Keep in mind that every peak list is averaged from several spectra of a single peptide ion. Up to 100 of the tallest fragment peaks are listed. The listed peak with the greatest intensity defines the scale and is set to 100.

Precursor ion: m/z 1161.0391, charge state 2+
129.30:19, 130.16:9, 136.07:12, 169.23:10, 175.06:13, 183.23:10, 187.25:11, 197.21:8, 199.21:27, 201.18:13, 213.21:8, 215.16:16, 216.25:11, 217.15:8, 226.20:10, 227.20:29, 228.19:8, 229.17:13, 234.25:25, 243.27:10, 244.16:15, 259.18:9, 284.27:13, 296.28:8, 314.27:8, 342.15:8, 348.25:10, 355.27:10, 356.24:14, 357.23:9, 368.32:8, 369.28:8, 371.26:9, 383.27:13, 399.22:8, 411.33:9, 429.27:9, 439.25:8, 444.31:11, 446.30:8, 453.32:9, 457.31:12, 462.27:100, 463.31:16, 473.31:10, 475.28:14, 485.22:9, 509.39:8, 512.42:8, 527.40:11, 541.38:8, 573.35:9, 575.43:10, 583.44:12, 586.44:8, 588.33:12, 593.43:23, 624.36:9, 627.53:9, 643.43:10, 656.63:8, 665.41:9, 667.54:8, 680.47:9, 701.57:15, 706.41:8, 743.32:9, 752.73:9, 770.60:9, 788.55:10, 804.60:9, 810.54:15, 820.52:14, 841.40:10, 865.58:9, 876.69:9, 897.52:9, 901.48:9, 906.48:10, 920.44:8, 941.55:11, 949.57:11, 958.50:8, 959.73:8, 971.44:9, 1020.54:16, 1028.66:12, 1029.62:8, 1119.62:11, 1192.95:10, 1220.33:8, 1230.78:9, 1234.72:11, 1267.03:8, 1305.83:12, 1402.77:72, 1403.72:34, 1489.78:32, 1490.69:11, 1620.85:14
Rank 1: LLEETDMSPADVAENLMPMSK
Confidence in the match: confident, 99%
PTMs: none; Molecular formula: C97H161N23O36S3; Calculated monoisotopic mass: 2320.0637 Da; Matched intensity: 43%; Bond coverage: 17 of 20; Order taken from the database: P18-M19, S20-K21
Peak assignments:
234.25  y2
462.27  y4
593.43  y5
706.41  y6
820.52  y7
949.57  y8
1020.54  y9
1119.62  y10
1234.72  y11
1305.83  y12
1402.77  y13
1489.78  y14
1620.85  y15
227.20  b2
356.24  b3
485.22  b4
586.44  b5
701.57  b6
348.25  y3-NH3
444.31  y4-H2O
901.48  b8-H2O
199.21  a2
457.31  a4
463.31  y4 M+1
1403.72  y13 M+1
1490.69  y14 M+1

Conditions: The sample was prepared from Zea mays. Fragmented using HCD. Fragments were measured at unit resolution, so match them within 0.5 m/z.